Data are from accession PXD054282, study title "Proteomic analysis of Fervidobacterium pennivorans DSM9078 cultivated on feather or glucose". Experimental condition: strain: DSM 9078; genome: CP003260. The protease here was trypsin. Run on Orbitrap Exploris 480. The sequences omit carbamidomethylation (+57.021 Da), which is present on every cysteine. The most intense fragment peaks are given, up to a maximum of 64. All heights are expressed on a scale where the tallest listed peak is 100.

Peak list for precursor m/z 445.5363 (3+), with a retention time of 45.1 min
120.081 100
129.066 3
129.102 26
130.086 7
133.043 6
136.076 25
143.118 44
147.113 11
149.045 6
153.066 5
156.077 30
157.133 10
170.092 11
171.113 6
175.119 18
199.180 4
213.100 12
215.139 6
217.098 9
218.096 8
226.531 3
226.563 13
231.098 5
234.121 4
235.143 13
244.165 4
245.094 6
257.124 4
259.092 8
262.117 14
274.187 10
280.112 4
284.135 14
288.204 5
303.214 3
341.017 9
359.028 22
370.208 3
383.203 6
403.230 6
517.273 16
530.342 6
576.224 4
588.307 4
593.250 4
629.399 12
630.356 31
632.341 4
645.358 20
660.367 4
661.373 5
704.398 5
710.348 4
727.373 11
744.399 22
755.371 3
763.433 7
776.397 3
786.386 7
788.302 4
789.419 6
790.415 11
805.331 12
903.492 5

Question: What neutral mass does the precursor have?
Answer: 1333.587 Da, the result of (m/z minus 1.00728) times 3.

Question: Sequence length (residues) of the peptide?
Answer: 11 residues in total.

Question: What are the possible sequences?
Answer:
  CFREPDFVAGH, 0.99

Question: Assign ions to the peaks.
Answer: [(156.077, "y1 +H"), (213.100, "y2 +G"), (284.135, "y3 +A"), (383.203, "y4 +V"), (593.250, "b4"), (805.331, "b6 +PD"), (576.224, "b4-NH3"), (788.302, "b6-NH3"), (133.043, "a1"), (280.112, "a2"), (120.081, "Imm-F")]

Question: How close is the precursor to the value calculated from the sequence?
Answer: Calculated m/z 445.5364 implies an error of -0.2 ppm.

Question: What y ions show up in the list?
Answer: y1, y2, y3 and y4.

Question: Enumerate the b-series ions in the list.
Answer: b4 and b6.

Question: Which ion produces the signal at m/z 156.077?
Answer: The peak at m/z 156.077 is the ion y1, which here means the last residue (H), charge 1+.